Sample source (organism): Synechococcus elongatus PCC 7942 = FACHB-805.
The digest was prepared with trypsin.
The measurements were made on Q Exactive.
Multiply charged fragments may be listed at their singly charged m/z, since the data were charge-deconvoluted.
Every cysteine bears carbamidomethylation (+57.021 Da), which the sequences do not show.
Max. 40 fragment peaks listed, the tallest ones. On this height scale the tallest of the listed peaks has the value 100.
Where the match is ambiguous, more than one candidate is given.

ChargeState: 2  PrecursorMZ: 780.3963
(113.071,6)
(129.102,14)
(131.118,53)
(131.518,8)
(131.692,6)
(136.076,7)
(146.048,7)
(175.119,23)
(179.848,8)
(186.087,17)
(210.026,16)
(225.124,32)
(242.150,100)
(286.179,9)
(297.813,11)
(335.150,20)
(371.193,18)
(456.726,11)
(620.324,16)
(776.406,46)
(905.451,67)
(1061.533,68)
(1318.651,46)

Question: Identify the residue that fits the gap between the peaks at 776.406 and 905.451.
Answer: That is a gap of 129.045, so it matches glutamate (E) (residue mass 129.043).

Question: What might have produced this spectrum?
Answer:
* LQEQGVEGVATLCR	almost certain, 99%

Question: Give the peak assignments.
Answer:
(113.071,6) unknown
(129.102,14) unknown
(131.118,53) unknown
(131.518,8) unknown
(131.692,6) unknown
(136.076,7) unknown
(146.048,7) unknown
(175.119,23) y1
(179.848,8) unknown
(186.087,17) QG internal
(210.026,16) unknown
(225.124,32) b2-NH3
(242.150,100) b2
(286.179,9) ATL internal
(297.813,11) unknown
(335.150,20) y2
(371.193,18) b3
(456.726,11) unknown
(620.324,16) y5
(776.406,46) y7
(905.451,67) y8
(1061.533,68) y10
(1318.651,46) y12

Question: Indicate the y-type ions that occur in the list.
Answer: y1, y2, y5, y7, y8, y10 and y12.

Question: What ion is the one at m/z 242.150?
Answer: m/z 242.150 corresponds to b2, i.e. the first 2 residues (LQ), charge 1+.

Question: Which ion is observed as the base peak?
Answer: m/z 242.150 is due to b2, that is, the first 2 residues (LQ), charge 1+.

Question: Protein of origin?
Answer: Tryptophan synthase alpha chain (trpA, Q31R76), residues 240 to 253.